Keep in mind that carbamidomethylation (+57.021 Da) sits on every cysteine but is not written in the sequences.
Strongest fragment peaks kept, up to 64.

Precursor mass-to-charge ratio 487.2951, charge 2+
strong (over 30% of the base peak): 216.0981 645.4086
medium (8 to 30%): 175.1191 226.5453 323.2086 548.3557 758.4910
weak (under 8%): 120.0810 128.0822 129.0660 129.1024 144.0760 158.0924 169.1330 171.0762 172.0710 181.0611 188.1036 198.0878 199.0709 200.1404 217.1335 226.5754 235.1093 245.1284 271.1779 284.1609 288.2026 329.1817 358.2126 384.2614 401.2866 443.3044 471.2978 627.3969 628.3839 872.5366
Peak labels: 645.4086 [y5] | 216.0981 [b2] | 175.1191 [y1] | 548.3557 [y4] | 758.4910 [y6] | 323.2086 [y5++] | 358.2126 [internal IPF] | 245.1284 [internal PF] | 188.1036 [a2] | 628.3839 [y5-NH3] | 199.0709 [b2-NH3] | 120.0810 [Imm-F] | 329.1817 [b3] | 198.0878 [b2-H2O] | 384.2614 [y3-NH3] | 401.2866 [y3] | 217.1335 [internal PF-CO] | 271.1779 [y2-NH3] | 471.2978 [internal IPFL] | 288.2026 [y2] | 158.0924 [y1-NH3] | 872.5366 [y7]
Candidate sequences:
- TNIPFLLR: almost certain, 99%
Mods: none | Error: -0.0 ppm | Explained intensity: 84% | Bond coverage: 7 of 7 | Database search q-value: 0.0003 | Observed mass: 972.576 Da | Stretches of unproven order: none

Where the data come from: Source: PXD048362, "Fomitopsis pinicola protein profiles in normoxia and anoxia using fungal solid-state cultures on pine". The sample derives from Fomitopsis pinicola. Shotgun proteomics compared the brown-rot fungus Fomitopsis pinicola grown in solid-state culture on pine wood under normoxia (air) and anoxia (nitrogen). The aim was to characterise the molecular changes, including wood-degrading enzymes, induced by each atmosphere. Enzyme used for proteolysis: trypsin. The instrument was Orbitrap Exploris 480.